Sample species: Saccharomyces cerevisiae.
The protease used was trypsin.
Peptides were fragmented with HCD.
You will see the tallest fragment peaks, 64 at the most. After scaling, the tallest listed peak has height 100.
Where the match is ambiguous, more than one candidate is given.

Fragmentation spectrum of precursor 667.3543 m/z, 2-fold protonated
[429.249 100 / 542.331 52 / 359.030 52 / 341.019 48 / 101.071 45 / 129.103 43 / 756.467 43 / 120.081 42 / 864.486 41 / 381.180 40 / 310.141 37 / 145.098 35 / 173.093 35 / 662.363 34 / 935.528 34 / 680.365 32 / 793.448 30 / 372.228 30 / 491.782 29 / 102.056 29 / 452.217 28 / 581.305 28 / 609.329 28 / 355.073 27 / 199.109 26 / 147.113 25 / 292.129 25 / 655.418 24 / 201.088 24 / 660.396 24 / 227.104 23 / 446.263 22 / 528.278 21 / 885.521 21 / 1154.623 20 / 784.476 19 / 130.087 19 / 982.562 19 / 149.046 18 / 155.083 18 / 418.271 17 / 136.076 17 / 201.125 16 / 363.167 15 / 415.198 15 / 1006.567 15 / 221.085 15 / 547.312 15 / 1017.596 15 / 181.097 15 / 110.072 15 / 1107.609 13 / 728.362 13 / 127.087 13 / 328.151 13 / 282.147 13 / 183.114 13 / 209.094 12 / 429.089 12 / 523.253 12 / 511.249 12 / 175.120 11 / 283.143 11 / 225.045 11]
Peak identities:
147.113: y1 +K
446.263: y4 +GLE
609.329: y5 +Y
680.365: y6 +A
793.448: y7 +L
864.486: y8 +A
935.528: y9 +A
1006.567: y10 +A
1107.609: y11 +T
227.104: b2 +EP
328.151: b3 +T
129.103: y1-H2O
130.087: y1-NH3
209.094: b2-H2O
310.141: b3-H2O
381.180: b4-H2O
452.217: b5-H2O
523.253: b6-H2O
102.056: a1
199.109: a2
292.129: int AYG
136.076: imm. Y
Match: EPTAAALAYGLEK, 99%
Formula: C60H96N14O20
Bonds covered: 9 of 12
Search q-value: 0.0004
Protein's organism: Saccharomyces cerevisiae
Observed mass: 1332.694 Da
Order not fixed by the main ion series: E1-P2, G10-E12